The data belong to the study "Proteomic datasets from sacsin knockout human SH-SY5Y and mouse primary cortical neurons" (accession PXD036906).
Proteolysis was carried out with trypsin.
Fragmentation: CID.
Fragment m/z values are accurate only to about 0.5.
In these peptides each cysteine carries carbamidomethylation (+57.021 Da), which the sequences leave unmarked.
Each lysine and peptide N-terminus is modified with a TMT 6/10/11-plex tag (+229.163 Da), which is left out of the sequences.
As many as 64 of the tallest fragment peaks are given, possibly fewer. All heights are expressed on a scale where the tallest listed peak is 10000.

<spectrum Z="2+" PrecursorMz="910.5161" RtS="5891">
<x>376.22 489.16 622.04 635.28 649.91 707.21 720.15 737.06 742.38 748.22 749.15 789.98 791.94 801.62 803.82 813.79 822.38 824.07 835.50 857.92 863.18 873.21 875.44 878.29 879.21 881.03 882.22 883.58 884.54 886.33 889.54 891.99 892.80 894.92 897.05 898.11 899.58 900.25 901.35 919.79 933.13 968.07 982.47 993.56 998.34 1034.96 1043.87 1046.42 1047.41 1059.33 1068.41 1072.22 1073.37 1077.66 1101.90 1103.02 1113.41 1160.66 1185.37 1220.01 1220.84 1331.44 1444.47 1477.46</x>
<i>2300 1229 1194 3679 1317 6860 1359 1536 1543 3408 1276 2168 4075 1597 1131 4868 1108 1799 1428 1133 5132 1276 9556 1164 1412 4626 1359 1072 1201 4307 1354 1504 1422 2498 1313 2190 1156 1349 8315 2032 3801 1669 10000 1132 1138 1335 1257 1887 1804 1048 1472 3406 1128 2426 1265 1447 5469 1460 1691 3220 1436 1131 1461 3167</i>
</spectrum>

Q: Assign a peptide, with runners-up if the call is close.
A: IYEIYSDFALK
Confidence in the match: 98%

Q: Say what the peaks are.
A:
y1	376.22
y2	489.16
b3	635.28
y4	707.21
a4	720.15
b4	748.22
b4 isotope	749.15
y5	822.38
precursor-H2O 2+	901.35
b6	998.34
y7	1072.22
y7 isotope	1073.37
b7	1113.41
y8	1185.37
b9	1331.44
b10	1444.47
y10	1477.46

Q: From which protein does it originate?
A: Trafficking protein particle complex subunit 4 (Trappc4, Q9ES56), residues 173 to 183.

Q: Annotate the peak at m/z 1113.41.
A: At m/z 1113.41: b7, corresponding to the first 7 residues (IYEIYSD), charge 1+.

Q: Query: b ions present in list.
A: b3, b4, b6, b7, b9 and b10.

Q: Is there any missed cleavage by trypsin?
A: None.